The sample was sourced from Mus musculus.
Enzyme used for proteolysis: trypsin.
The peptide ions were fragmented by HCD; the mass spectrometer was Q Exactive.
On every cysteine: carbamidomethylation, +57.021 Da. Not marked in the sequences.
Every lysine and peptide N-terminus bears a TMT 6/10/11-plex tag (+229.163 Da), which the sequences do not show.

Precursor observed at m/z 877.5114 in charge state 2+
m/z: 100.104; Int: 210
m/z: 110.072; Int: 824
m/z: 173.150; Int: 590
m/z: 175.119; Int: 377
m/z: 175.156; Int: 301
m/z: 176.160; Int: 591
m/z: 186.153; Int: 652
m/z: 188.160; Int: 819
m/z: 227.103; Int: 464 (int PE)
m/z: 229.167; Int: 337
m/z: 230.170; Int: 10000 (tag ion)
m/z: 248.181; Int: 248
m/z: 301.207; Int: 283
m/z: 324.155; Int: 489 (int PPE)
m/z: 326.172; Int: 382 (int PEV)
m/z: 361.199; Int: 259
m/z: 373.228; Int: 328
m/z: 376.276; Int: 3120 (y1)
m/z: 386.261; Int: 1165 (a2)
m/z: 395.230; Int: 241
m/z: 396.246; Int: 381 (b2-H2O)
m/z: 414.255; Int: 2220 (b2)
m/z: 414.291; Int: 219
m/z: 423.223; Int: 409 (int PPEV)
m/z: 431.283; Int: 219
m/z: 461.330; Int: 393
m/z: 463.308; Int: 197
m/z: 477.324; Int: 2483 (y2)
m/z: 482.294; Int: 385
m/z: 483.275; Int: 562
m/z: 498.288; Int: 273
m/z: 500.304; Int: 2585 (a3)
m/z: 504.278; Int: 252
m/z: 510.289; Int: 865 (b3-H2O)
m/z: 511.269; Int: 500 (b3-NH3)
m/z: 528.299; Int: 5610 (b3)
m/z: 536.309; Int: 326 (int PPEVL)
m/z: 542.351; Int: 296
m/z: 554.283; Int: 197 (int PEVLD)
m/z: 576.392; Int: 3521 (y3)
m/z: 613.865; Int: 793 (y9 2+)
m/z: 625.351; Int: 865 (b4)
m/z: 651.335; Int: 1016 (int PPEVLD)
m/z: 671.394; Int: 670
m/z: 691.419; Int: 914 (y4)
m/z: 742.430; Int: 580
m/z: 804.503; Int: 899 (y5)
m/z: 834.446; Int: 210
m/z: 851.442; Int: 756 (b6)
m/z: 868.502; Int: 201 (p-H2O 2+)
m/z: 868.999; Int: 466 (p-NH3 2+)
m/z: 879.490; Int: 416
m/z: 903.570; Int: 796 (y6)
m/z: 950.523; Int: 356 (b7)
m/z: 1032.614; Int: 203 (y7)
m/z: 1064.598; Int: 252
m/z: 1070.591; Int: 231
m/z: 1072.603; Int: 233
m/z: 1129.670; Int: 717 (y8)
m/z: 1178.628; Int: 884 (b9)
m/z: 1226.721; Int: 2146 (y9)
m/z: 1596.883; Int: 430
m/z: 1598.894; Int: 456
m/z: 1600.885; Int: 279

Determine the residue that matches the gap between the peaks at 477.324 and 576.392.
Difference 99.068, in line with valine (V) (residue mass 99.068).

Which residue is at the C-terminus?
Lysine (K).

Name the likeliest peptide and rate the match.
PSNPPEVLDVTK [confident]

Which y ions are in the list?
y1, y2, y3, y4, y5, y6, y7, y8 and y9.

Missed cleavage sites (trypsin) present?
None.

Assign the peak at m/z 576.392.
The ion at m/z 576.392 is y3, corresponding to the last 3 residues (VTK), charge 1+.

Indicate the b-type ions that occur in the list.
b2, b3, b4, b6, b7 and b9.